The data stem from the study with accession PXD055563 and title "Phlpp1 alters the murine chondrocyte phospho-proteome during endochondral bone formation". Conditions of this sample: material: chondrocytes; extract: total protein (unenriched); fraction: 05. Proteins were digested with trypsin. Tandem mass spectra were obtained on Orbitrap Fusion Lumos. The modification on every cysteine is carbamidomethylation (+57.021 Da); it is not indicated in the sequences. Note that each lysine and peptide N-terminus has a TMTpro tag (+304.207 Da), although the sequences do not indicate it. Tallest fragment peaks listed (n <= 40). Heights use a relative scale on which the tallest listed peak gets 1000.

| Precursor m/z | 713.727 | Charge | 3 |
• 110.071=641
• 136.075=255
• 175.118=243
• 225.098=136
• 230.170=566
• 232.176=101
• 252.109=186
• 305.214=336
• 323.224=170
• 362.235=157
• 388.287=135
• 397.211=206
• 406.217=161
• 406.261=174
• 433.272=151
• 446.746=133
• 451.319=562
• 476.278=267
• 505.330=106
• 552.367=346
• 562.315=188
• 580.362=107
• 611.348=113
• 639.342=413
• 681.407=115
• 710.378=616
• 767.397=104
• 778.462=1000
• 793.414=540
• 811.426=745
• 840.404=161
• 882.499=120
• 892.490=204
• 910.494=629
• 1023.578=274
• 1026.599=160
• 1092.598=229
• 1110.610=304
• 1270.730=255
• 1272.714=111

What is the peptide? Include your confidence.
GNYATVISHNPETK
Est. probability: 0.99

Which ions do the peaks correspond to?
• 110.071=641 Imm-H
• 136.075=255 Imm-Y
• 175.118=243 ?
• 225.098=136 int SH
• 230.170=566 ?
• 232.176=101 ?
• 252.109=186 int HN
• 305.214=336 tag ion
• 323.224=170 ?
• 362.235=157 b1
• 388.287=135 ?
• 397.211=206 ?
• 406.217=161 ?
• 406.261=174 ?
• 433.272=151 ?
• 446.746=133 ?
• 451.319=562 y1
• 476.278=267 b2
• 505.330=106 ?
• 552.367=346 y2
• 562.315=188 ?
• 580.362=107 ?
• 611.348=113 a3
• 639.342=413 b3
• 681.407=115 y3
• 710.378=616 b4
• 767.397=104 ?
• 778.462=1000 y4
• 793.414=540 b5-H2O
• 811.426=745 b5
• 840.404=161 ?
• 882.499=120 a6
• 892.490=204 ?
• 910.494=629 b6
• 1023.578=274 b7
• 1026.599=160 ?
• 1092.598=229 b8-H2O
• 1110.610=304 b8
• 1270.730=255 ?
• 1272.714=111 ?